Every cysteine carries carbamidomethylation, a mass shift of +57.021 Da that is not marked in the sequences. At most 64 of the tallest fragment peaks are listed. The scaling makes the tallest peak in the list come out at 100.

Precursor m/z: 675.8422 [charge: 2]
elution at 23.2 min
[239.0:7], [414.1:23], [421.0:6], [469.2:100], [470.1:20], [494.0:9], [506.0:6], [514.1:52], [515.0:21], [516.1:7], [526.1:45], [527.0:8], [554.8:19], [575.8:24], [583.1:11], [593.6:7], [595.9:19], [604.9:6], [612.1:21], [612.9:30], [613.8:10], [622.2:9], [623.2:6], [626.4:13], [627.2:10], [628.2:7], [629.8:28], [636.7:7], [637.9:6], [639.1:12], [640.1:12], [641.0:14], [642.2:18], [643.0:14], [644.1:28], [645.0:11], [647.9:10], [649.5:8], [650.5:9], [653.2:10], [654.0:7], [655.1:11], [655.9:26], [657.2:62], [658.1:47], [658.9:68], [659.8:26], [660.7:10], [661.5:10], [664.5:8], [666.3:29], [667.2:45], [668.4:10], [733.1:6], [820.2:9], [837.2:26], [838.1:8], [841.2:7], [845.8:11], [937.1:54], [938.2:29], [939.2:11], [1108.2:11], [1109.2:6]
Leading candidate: AEVNPPTQPQNR
P(correct): 0.99
Modified residues: none | Formula: C56H91N19O20 | Theoretical neutral mass: 1349.6688 Da | Share of listed intensity explained: 35% | Cleavages seen: 6 of 11 | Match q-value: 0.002 | Stretches of unproven order: P5-T7, P9-R12
Peaks accounted for: 514.1 y4 | 642.2 y5 | 937.1 y8 | 469.2 y8^2 | 526.1 y9^2 | 575.8 y10^2 | 640.1 y11^2 | 414.1 b4 | 837.2 b8 | 494.0 b5-NH3 | 820.2 b8-NH3 | 515.0 y4 iso1 | 838.1 b8 iso1 | 938.2 y8 iso1

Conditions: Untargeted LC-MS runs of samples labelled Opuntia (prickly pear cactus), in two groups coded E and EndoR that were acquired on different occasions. The enzyme used for digestion was trypsin. Spectra were acquired by CID fragmentation. Fragment m/z values are accurate only to about 0.5.